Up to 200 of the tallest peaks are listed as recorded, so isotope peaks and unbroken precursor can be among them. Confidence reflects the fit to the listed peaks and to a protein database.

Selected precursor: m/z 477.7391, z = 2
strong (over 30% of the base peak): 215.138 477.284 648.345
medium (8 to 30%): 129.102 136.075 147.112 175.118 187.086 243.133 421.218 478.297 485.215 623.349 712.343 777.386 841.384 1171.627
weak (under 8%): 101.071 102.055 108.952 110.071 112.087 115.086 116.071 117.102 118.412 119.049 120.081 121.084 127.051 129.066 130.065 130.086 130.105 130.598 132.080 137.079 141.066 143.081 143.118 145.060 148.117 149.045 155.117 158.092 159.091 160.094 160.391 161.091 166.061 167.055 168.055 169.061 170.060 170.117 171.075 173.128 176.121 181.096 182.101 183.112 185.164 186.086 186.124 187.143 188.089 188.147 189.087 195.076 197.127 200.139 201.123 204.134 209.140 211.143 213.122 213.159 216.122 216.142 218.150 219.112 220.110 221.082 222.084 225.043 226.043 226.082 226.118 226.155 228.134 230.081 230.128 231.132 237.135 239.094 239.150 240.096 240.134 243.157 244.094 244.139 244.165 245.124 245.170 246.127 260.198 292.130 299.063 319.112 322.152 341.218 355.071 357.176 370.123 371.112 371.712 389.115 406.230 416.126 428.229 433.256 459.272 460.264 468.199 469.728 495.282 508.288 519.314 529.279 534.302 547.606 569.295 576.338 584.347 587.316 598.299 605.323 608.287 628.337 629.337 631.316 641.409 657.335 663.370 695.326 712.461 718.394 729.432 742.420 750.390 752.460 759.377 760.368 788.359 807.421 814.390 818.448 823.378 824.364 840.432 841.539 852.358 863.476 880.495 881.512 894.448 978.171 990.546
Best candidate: IENIYM(+15.99)R [firm]
PTMs: oxidation on M6
Molecular formula: C41H67N11O13S
Bonds covered: 6 of 6
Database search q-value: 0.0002
From protein: Long-chain-fatty-acid--CoA ligase 1 (ACSL1, P33121)
Position in protein: 573-579
Protein's organism: Homo sapiens
Residues the ladder does not order: none
Identified fragments:
- y1 +R, 175.118
- y2 +M(+15.99), 322.152
- y3 +Y, 485.215
- y4 +I, 598.299
- y5 +N, 712.343
- y6 +E, 841.384
- b2 +IE, 243.133
- b3 +N, 357.176
- y1-NH3, 158.092
- y3-CH4SO, 421.218
- y4-CH4SO, 534.302
- y5-CH4SO, 648.345
- y6-CH4SO, 777.386
- y6-H2O, 823.378
- y6-NH3, 824.364
- a2, 215.138
- imm E, 102.055
- imm R-NH3, 112.087
- imm Y, 136.075
- imm Y iso1, 137.079
- y1 iso1, 176.121
- a2 iso1, 216.142
- b2 iso1, 244.139

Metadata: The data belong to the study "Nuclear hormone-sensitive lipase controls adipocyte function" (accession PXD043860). This sample is of Homo sapiens origin. The peptides result from digestion with trypsin. Data were collected on Q Exactive. Note that fragments of known charge are reported as if singly charged.